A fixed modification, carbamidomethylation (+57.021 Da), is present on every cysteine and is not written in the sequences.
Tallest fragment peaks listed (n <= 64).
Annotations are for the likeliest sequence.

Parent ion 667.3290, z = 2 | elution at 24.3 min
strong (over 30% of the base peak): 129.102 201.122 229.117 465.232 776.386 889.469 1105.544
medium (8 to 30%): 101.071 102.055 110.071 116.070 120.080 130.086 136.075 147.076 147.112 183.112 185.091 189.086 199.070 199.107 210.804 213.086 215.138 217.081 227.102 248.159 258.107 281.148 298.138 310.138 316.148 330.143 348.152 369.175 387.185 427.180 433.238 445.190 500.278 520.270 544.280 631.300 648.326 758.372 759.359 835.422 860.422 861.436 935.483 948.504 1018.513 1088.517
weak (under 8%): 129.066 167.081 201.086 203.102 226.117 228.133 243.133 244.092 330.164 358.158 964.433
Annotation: y1 +K = 147.112; y2 +T = 248.159; y4 +NA = 433.238; y5 +S = 520.270; y6 +Q = 648.326; y7 +Q = 776.386; y8 +I = 889.469; y9 +E = 1018.513; y10 +S = 1105.544; b2 +DL = 229.117; b3 +S = 316.148; b4 +E = 445.190; y1-18 = 129.102; y1-17 = 130.086; y6-17 = 631.300; y7-18 = 758.372; y7-17 = 759.359; y10-17 = 1088.517; b3-18 = 298.138; b4-18 = 427.180; a2 = 201.122; int SE-28 = 189.086; int SE-18 = 199.070; int EI-28 = 215.138; int SE = 217.081; int EI = 243.133; int LSE = 330.164; Imm-Q = 101.071; Imm-E = 102.055
Possible identities:
1) DLSEIQQSNATK: 99%
Modified residues: none
Mass error: -6.5 ppm
Matched intensity: 56%
Cleavages seen: 9 of 11
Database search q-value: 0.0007
Order taken from the database: D1-L2, N9-A10

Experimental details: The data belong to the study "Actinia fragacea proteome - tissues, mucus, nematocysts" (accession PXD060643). The sample comes from Actinia fragacea. Sample details: extract: SDT buffer protein extract, trypsin digest. Digestion: trypsin. Fragment spectra were generated by HCD and measured on Q Exactive HF.